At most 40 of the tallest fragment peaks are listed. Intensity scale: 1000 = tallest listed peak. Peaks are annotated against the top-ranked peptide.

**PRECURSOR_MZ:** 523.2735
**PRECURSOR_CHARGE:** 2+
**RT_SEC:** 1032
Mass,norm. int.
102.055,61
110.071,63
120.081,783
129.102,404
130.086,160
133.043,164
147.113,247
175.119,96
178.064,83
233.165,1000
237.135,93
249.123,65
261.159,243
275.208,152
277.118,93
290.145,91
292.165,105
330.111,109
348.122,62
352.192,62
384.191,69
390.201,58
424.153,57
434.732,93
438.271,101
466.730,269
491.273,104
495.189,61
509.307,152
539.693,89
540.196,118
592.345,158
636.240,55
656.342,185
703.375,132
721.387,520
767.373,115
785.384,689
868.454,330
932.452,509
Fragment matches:
- 102.055: imm. E
- 120.081: imm. F
- 129.102: y1-H2O
- 130.086: y1-NH3
- 147.113: y1
- 233.165: a2
- 249.123: internal-FE-CO
- 261.159: b2
- 275.208: y2
- 277.118: internal-FE
- 292.165: internal-YK
- 330.111: internal-EM[Oxidation]A-H2O
- 348.122: internal-EM[Oxidation]A
- 384.191: y6-H2O++
- 390.201: b3
- 424.153: internal-FEM[Oxidation]
- 434.732: y7-CH4SO++
- 438.271: y3
- 466.730: y7++
- 491.273: parent-CH4SO++
- 495.189: internal-FEM[Oxidation]A
- 509.307: y4
- 592.345: y5-CH4SO
- 656.342: y5
- 721.387: y6-CH4SO
- 767.373: y6-H2O
- 785.384: y6
- 868.454: y7-CH4SO
- 932.452: y7
Sequence: LFEM[Oxidation]AYKK [secure, 99%]
Modifications: oxidation on M4 | Mass error: +1.0 ppm | Organism: Homo sapiens | Order not fixed by the main ion series: none

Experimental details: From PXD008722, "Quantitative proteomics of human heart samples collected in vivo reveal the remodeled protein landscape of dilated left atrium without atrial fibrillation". The sample was prepared from Homo sapiens. Sample details: material: right atrium biopsy; clinical group: mitral valve regurgitation; fraction: 10. The proteins had been digested by trypsin. The mass spectrometer used was Q Exactive, with HCD as the fragmentation method.